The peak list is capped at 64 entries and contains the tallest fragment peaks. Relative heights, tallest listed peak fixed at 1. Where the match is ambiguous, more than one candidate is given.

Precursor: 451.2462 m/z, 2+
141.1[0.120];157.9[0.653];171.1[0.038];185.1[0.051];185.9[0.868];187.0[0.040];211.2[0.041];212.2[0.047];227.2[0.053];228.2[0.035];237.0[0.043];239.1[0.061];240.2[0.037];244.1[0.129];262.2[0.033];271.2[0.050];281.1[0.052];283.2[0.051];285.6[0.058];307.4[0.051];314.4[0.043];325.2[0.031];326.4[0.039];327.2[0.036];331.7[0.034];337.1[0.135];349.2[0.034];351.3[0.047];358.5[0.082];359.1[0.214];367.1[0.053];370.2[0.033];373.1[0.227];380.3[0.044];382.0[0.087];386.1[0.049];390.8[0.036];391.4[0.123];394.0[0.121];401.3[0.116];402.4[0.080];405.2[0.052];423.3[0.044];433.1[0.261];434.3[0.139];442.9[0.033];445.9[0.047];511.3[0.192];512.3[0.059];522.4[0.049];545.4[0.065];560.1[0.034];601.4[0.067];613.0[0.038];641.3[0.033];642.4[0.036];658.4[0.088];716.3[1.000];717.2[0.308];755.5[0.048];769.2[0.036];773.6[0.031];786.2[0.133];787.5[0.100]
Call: NAPLDFKP
Probability correct: 99%
Modified residues: none
Chemical formula: C42H64N10O12
Mass error: +8.1 ppm
Matched intensity: 61%
Cleavages seen: 6 of 7
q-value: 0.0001
Source protein: Tol-Pal system protein TolA (tolA, P19934)
Position in protein: 414-421
Organism: Escherichia coli
Observed mass: 900.478 Da
Assigned peaks:
ion	m/z
y2	244.1
y3	391.4
y6	716.3
y6++	359.1
y7	787.5
b2	185.9
b3	283.2
b5	511.3
b6	658.4
b7	786.2
y2-NH3	227.2
y3-H2O	373.1
y5-H2O	601.4
b6-NH3	641.3
a2	157.9
b5 13C	512.3
y6 13C	717.2

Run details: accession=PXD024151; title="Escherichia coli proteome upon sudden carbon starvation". The sample was obtained from Escherichia coli. For digestion, trypsin was used. The fragmentation method was CID, and the measurements were made on LTQ Orbitrap Elite. Fragment m/z values are accurate only to about 0.5.